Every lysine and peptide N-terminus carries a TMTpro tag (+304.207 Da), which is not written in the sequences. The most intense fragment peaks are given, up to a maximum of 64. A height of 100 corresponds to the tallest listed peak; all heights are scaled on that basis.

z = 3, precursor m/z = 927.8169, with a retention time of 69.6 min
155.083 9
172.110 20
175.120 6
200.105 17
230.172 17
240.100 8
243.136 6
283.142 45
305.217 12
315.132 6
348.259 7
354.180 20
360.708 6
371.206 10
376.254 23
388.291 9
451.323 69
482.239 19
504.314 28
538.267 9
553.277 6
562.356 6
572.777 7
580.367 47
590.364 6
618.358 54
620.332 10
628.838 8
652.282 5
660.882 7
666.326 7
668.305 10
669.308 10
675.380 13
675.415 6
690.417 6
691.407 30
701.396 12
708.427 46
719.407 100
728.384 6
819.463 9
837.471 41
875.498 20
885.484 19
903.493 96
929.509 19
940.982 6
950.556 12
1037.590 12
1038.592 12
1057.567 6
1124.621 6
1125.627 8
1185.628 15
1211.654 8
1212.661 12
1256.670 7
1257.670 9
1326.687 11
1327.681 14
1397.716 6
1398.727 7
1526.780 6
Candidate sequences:
* AQNTPSPGQAQADSSSLEQEK (confidence 99%)
Error: +7.7 ppm; Explained intensity: 84%; Backbone bonds with an ion: 18 of 20; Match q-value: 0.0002; From protein: Myotubularin-related protein 5 (Sbf1, Q6ZPE2); Residues: 1223-1243; Protein's organism: Mus musculus; Precursor neutral mass: 2780.429 Da
Ions assigned:
int(PG)	155.083
int(QA-CO)	172.110
int(QA)	200.105
int(LE)	243.136
int(PGQ)	283.142
cleaved tag	305.217
int(QAD)	315.132
a1	348.259
int(PGQA)	354.180
b1	376.254
y1	451.323
int(PGQAQ)	482.239
b2	504.314
int(PSPGQA)	538.267
int(PGQAQA)	553.277
y2-H2O	562.356
y2	580.367
a3	590.364
b3	618.358
y3-H2O	690.417
y3-NH3	691.407
b4-H2O	701.396
y3	708.427
b4	719.407
y4-H2O	819.463
y4	837.471
a6	875.498
b6-H2O	885.484
b6	903.493
y5	950.556
y6	1037.590
y6 iso1	1038.592
b8	1057.567
y7	1124.621
y7 iso1	1125.627
b9	1185.628
y8	1211.654
y8 iso1	1212.661
b10	1256.670
b10 iso1	1257.670
y9	1326.687
y9 iso1	1327.681
y10	1397.716
y10 iso1	1398.727

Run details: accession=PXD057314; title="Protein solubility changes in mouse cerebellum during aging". Species: Mus musculus. Experimental condition: run type: fraction series; material: cerebellum; fraction: 42. Digest: trypsin. Setup: Orbitrap Exploris 480, HCD.